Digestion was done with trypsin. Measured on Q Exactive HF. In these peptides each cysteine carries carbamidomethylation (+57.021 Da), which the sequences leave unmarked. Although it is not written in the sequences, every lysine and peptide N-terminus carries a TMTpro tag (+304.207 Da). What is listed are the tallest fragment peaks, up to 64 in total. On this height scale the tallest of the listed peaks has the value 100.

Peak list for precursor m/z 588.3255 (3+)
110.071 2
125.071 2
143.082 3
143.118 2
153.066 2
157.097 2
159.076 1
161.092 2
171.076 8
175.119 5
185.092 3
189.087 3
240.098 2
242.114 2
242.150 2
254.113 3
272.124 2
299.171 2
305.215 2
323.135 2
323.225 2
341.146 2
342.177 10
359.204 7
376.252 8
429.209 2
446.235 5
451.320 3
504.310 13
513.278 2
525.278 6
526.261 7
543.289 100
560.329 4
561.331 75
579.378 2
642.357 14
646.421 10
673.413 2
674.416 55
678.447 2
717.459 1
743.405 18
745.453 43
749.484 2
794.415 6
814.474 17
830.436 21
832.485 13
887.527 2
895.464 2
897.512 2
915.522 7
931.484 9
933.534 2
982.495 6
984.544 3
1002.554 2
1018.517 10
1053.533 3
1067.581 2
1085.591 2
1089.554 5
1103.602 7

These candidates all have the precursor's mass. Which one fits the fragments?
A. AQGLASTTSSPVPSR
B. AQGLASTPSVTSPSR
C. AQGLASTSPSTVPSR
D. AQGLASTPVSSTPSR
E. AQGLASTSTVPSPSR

Choice E (AQGLASTSTVPSPSR). b and y ions that find a matching peak: 14 for A, 14 for B, 14 for C, 13 for D and 17 for E.

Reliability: 0.99
Assigned peaks: 543.289 = y5, 561.331 = b3, 674.416 = b4, 745.453 = b5, 830.436 = y8, 743.405 = y7, 814.474 = b6-H2O, 642.357 = y6, 504.310 = b2, 832.485 = b6, 1018.517 = y10, 646.421 = a4, 342.177 = y3-NH3, 931.484 = y9, 171.076 = internal ST-H2O, 376.252 = b1, 359.204 = y3, 526.261 = y5-NH3, 915.522 = b7-H2O, 1103.602 = b9-H2O, 525.278 = y5-H2O, 1089.554 = y11, 175.119 = y1, 446.235 = y4, 189.087 = internal ST, 185.092 = internal PS, 254.113 = internal SPS-H2O, 161.092 = internal ST-CO, 1002.554 = b8-H2O, 933.534 = b7, 305.215 = cleaved tag, 299.171 = internal QGL, 242.150 = internal GLA, 157.097 = internal PS-CO, 429.209 = y4-NH3, 272.124 = internal SPS, 717.459 = a5, 159.076 = internal AS